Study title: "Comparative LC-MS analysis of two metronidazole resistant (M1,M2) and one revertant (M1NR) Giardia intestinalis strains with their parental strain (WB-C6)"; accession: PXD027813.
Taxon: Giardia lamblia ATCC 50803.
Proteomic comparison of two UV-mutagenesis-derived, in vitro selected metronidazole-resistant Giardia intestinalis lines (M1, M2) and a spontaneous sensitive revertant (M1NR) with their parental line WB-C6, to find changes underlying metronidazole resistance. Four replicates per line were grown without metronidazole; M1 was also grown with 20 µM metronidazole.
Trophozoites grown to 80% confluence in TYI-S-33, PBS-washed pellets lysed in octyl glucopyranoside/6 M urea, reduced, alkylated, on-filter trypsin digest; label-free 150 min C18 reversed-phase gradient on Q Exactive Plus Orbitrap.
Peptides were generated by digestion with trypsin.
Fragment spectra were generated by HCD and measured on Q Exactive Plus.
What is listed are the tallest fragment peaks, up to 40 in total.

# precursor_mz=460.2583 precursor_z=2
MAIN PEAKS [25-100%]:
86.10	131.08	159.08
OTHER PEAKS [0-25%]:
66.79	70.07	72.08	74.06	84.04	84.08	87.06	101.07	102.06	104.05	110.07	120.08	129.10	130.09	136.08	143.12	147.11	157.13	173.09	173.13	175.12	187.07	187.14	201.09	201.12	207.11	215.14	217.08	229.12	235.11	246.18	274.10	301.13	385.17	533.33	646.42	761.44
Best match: SADISSIVK (high)
Mods: none; Molecular formula: C39H70N10O15; Precursor neutral mass: 918.502 Da; Order not shown by the fragments: S1-A2, S5-I7
Annotation: y1 (147.11), y2 (246.18), y5 (533.33), y6 (646.42), y7 (761.44), b2 (159.08), b3 (274.10), y1-H2O (129.10), y1-NH3 (130.09), y4-NH3^2 (215.14), a2 (131.08), internal IS-CO (173.13), internal AD (187.07), internal IS (201.12), internal DI (229.12), V immonium (72.08), K-NH3 immonium (84.08), L/I immonium (86.10)